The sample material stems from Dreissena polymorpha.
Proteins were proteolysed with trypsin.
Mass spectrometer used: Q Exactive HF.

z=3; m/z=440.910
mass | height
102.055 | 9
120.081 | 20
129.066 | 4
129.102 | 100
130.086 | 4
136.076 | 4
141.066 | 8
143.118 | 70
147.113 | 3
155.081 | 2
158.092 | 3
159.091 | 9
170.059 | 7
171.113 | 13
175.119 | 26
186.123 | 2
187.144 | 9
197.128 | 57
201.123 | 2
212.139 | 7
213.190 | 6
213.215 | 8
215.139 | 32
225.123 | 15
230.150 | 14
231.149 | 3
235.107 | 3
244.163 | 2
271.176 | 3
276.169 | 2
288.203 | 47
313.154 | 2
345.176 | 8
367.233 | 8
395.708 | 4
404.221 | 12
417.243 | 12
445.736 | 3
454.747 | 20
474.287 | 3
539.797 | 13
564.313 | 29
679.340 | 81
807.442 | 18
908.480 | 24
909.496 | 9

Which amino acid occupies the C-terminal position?
Arginine [R].

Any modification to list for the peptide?
None.

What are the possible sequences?
ELGITKDFEIR, 99%

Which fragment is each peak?
a1 at 102.055, immonium F at 120.081, int LG-CO at 143.118, y1-NH3 at 158.092, int LG at 171.113, y1 at 175.119, int TK-H2O at 212.139, a2 at 215.139, b2-H2O at 225.123, int TK at 230.150, y2-NH3 at 271.176, y2 at 288.203, int TKD at 345.176, y6-NH3++ at 395.708, y6++ at 404.221, y3 at 417.243, y7-H2O++ at 445.736, y7++ at 454.747, y9++ at 539.797, y4 at 564.313, y5 at 679.340, y6 at 807.442, y7 at 908.480

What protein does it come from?
ADF-H domain-containing protein (DPMN_095697, A0A9D4L6Z7), residues 114 to 124.